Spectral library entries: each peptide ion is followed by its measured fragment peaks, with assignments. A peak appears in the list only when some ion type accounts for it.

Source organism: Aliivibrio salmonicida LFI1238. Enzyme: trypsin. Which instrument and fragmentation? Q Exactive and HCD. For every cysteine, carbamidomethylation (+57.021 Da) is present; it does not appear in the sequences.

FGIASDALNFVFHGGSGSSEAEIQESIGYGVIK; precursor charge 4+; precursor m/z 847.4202
240.0980/8 [int QE-H2O]
242.1499/32 [int IQ]
258.1084/29 [int QE]
260.1968/41 [y2]
274.1035/12 [int ASD]
278.1135/13 [int GYG]
318.1812/39 [b3]
327.1298/17 [int QES-H2O]
345.1396/11 [int QES]
359.2649/11 [y3]
361.2240/8 [a4]
371.1931/9 [int EIQ]
377.1818/19 [int GYGV]
389.2184/14 [b4]
416.2865/38 [y4]
458.2272/7 [int IQES]
538.2939/17 [y10-H2O²⁺]
579.3508/23 [y5]
591.2755/8 [b6]
636.3716/100 [y6]
644.3083/8 [b7-H2O]
662.3136/11 [b7]
749.4559/34 [y7]
775.3958/10 [b8]
836.4877/74 [y8]
889.4462/8 [b9]
947.5178/9 [y9-H2O]
965.5309/71 [y9]
981.9515/11 [b20-H2O²⁺]
990.9558/9 [b20²⁺]
991.4564/13 [b20²⁺ 13C]
1026.4692/7 [b21²⁺]
1026.9769/10 [b21²⁺ 13C]
1075.5851/7 [y10-H2O]
1076.5656/33 [y10-NH3]
1082.4938/7 [b22-NH3²⁺]
1090.9989/9 [b22²⁺]
1091.4982/20 [b22²⁺ 13C]
1093.5897/51 [y10]
1206.6737/14 [y11]
ID confidence: confident, 99%

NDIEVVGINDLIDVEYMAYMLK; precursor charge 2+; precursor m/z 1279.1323
201.1232/16 [int DI-CO]
202.0820/13 [a2]
228.1341/6 [int IN]
229.1182/19 [int DI]
230.0770/64 [b2]
235.1076/5 [int AY]
243.1337/26 [int IE]
260.1967/11 [y2]
295.1113/6 [int YM]
315.1659/14 [a3]
325.1504/12 [b3-H2O]
326.1346/12 [b3-NH3]
342.2020/22 [int IEV]
343.1609/100 [b3]
358.1603/14 [int DIE]
366.1479/11 [int YMA]
391.2368/13 [y3]
400.1823/9 [int GIND]
444.2085/7 [a4]
454.1937/6 [b4-H2O]
455.1755/11 [b4-NH3]
457.2285/9 [int DIEV]
472.2036/86 [b4]
543.2776/10 [a5]
553.2611/7 [b5-H2O]
554.2467/8 [b5-NH3]
554.3002/19 [y4]
571.2720/45 [b5]
625.3381/16 [y5]
670.3399/10 [b6]
710.3364/7 [b7-NH3]
727.3604/9 [b7]
756.3793/11 [y6]
840.4463/7 [b8]
919.4413/15 [y7]
1048.4823/14 [y8]
1147.5544/11 [y9]
1262.5770/20 [y10]
1375.6636/11 [y11]
1488.7472/7 [y12]
1603.7793/6 [y13]
1717.8173/18 [y14]
1887.9226/24 [y16]
1888.9260/31 [y16 13C]
1986.9950/9 [y17]
1987.9956/12 [y17 13C]
ID confidence: confident, 99%

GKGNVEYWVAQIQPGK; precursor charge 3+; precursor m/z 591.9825
129.1022/47 [y1-H2O]
130.0862/11 [y1-NH3]
136.0756/68 [imm(Y)]
147.1127/21 [y1]
159.0915/55 [imm(W)]
186.1235/14 [b2]
200.1028/26 [int AQ]
204.1340/16 [y2]
226.1181/7 [b3-NH3]
242.1497/9 [int QI]
283.1761/6 [y3-H2O]
299.1711/8 [int VAQ]
301.1866/100 [y3]
313.1865/11 [int AQI]
322.1549/4 [int YW-CO]
350.1492/8 [int YW]
411.2346/13 [y4-H2O]
412.2172/17 [y4-NH3]
429.2455/5 [y4]
456.2556/7 [b5]
542.3293/12 [y5]
585.2995/8 [b6]
653.3598/8 [y6-NH3]
670.3879/8 [y6]
741.4242/33 [y7]
748.3612/17 [b7]
840.4936/8 [y8]
934.4407/19 [b8]
1033.5078/4 [b9]
ID confidence: confident, 99%

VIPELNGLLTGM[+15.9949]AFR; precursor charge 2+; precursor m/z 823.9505
120.0808/17 [imm(F)]
175.1188/32 [y1]
185.1647/98 [a2]
213.1595/27 [b2]
285.1553/23 [int LNG]
322.1888/12 [y2]
340.1863/100 [int IPE]
393.2242/13 [y3]
398.2390/9 [int LNGL]
439.2551/9 [b4]
454.2289/33 [int PELN]
511.2512/13 [int PELNG]
533.2825/27 [y5-CH4SO]
597.2809/41 [y5]
624.3347/17 [int PELNGL]
634.3301/58 [y6-CH4SO]
685.8737/23 [y13-CH4SO²⁺]
686.3749/24 [y13-CH4SO²⁺ 13C]
698.3281/77 [y6]
708.8683/11 [y13-H2O²⁺]
709.3641/22 [y13-NH3²⁺]
717.8731/48 [y13²⁺]
747.4136/66 [y7-CH4SO]
811.4117/87 [y7]
860.4973/18 [y8-CH4SO]
917.5194/58 [y9-CH4SO]
924.4957/18 [y8]
981.5174/60 [y9]
1031.5623/68 [y10-CH4SO]
1095.5603/57 [y10]
1144.6472/46 [y11-CH4SO]
1191.6224/6 [y11-NH3]
1208.6449/40 [y11]
1273.6918/12 [y12-CH4SO]
1337.6874/11 [y12]
1370.7417/39 [y13-CH4SO]
1434.7396/16 [y13]
1435.7441/18 [y13 13C]
ID confidence: confident, 99%